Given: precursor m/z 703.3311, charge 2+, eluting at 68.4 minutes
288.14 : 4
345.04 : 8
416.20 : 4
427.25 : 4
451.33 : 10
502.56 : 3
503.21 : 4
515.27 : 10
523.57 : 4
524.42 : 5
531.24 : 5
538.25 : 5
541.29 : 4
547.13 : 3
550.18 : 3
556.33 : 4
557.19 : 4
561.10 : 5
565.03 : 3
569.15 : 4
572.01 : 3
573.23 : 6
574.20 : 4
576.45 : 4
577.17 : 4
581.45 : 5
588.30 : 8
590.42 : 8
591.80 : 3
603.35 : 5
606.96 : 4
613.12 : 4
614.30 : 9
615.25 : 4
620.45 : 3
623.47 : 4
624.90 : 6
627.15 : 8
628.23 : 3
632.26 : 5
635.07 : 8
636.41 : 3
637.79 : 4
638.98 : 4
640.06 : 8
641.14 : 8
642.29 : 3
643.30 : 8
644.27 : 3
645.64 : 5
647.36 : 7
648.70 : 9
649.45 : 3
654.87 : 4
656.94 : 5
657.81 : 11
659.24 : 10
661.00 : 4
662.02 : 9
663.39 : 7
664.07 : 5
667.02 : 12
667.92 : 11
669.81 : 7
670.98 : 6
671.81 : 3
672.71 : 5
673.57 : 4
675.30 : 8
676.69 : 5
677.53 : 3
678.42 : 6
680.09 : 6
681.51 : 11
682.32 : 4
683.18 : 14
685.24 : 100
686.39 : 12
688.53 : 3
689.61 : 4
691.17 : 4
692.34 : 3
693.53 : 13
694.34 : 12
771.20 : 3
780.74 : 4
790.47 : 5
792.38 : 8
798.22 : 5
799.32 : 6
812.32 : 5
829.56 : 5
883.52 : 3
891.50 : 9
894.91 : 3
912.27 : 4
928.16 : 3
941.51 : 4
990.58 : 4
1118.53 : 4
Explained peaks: 288.14 -> y2+ +LR; 531.24 -> y4+ +GW; 632.26 -> y5+ +T; 792.38 -> y6+ +C(cam); 891.50 -> y7+ +V; 990.58 -> y8+ +V; 416.20 -> b5+; 515.27 -> b6+ +V; 614.30 -> b7+ +V; 1118.53 -> b11+; 615.25 -> b7+ M+1
Shortlist: {"(ac)-SGGGDVVC(cam)TGWLR": "90%"}
Modifications: acetylation on the N-terminus and carbamidomethylation on C8; Molecular formula: C59H92N18O20S; Precursor mass error: +1.5 ppm; Matched intensity: 10%; Bond coverage: 6 of 12; Protein match: GRB2-associated-binding protein 2 (GAB2, Q9UQC2); Position in protein: 2-14; Species: Homo sapiens; Order taken from the database: S1-D5, G10-W11, L12-R13

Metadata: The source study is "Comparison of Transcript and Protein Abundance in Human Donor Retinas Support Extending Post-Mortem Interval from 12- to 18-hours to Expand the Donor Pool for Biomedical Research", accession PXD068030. Biological source: Homo sapiens. The sample: material: retina (macular punch inferior to fovea); mixed in multiplex: post-mortem interval 12 h and 18 h, 7 donors; fraction: high pH fraction 17% acetonitrile. Proteolytic enzyme: trypsin. Mass spectrometer Orbitrap Eclipse, fragmentation CID. Fragment m/z values are accurate only to about 0.5.